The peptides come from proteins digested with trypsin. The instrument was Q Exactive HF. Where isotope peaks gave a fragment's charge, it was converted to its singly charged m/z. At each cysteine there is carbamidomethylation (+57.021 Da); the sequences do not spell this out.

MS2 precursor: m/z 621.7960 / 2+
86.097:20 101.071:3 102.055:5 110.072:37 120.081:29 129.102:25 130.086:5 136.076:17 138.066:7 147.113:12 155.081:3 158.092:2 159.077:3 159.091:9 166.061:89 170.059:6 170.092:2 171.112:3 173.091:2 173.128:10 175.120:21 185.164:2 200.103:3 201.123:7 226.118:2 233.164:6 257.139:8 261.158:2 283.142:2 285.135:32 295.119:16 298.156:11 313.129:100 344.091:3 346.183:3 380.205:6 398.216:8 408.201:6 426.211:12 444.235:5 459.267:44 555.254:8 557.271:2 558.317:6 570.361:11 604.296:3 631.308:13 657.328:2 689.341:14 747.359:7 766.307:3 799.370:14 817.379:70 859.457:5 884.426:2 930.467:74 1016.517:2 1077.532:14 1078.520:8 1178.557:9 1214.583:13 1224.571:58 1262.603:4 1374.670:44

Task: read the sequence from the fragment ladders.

Precursor record: m/z 621.7960 | charge 2+ | neutral mass 1241.577 Da.

y series, C-terminal end first, starting from the mass of water plus a proton (19.018):
y1 175.120: +156.102 = R
y3 346.183: +171.063 = a gap consistent with G + N
y4 459.267: +113.084 = L/I
y6 631.308: +172.041 = a gap consistent with D + G
y? 817.379: +186.071 = a gap consistent with W, or A + D, or E + G
y? 930.467: +113.088 = L/I
y? 1077.532: +147.065 = F
From the last y ion to the intact peptide (MH+): 165.05 = H with the terminal +27.99

We read the b series from the N-terminus, starting from a proton (1.007):
b1 166.061: +165.054 = H with the terminal +27.99
b2 313.129: +147.068 = F
b3 426.211: +113.082 = L/I
b4 555.254: +129.043 = E

Joining the ladders at b 555.254 and y 631.308: 57.03 = G

These steps get as far as [Formyl]-HFLEG<172.041>L<171.063>R, leaving the gaps open. L = Leu or Ile.

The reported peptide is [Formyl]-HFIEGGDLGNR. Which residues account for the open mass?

172.041 = GD (calculated 172.048)
171.063 = GN (calculated 171.064)
Peptide mass: 1241.579 Da (calculated).

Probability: 90%
Peaks accounted for: L/I immonium = 86.097, E immonium = 102.055, H immonium = 110.072, F immonium = 120.081, a1 = 138.066, y1-17 = 158.092, b1 = 166.061, int. LG = 171.112, y1 = 175.120, int. FI-28 = 233.164, int. FI = 261.158, a2 = 285.135, b2-18 = 295.119, b2 = 313.129, y3 = 346.183, a3 = 398.216, b3-18 = 408.201, b3 = 426.211, y4 = 459.267, b4 = 555.254, y5-17 = 557.271, y6 = 631.308, b7-18 = 766.307, y8-18 = 799.370, y8 = 817.379, y9 = 930.467, y10 = 1077.532